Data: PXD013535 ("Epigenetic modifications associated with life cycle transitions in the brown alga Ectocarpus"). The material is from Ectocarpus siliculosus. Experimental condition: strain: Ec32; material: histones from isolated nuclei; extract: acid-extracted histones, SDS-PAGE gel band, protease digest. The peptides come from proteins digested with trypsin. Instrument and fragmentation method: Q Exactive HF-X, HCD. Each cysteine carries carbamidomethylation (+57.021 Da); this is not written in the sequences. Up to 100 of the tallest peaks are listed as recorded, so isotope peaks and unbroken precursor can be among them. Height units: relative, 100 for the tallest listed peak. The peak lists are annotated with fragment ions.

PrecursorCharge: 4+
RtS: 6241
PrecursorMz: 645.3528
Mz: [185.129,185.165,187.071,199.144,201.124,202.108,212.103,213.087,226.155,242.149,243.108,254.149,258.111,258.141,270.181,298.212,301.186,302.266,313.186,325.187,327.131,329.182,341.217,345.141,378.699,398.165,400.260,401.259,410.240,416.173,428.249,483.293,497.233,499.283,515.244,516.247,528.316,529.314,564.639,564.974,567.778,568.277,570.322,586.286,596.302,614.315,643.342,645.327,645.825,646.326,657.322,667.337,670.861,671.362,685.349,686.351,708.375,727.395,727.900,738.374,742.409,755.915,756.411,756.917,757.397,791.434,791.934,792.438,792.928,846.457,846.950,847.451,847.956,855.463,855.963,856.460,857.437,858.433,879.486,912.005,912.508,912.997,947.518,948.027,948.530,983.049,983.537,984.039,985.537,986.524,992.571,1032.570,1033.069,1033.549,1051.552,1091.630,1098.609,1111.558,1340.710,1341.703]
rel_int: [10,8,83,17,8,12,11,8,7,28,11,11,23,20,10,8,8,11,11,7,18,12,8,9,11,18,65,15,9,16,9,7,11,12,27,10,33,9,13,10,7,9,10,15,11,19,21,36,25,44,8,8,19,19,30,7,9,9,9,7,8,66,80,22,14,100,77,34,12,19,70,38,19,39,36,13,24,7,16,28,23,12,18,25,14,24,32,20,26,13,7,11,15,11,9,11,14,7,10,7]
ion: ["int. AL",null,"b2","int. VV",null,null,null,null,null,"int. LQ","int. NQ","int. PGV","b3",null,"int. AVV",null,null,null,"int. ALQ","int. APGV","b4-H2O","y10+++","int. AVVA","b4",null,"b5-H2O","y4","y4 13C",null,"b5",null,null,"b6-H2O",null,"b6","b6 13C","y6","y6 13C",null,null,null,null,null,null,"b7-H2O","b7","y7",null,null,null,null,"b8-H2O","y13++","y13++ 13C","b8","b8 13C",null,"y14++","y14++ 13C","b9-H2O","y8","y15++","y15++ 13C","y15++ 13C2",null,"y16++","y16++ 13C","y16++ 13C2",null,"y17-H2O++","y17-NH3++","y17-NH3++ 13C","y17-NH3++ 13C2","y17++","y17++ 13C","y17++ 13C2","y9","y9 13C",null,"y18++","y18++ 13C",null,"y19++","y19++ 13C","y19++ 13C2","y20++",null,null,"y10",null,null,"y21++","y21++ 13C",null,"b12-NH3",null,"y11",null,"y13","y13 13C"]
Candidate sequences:
1. DAASAVVAALQAGINQIKDVDGAPGVK (0.99)
Calculated mass: 2577.3762 Da; Share of listed intensity explained: 75%; Bonds covered: 20 of 26; Order not shown by the fragments: D1-A2, N15-Q16, G22-A23, P24-K27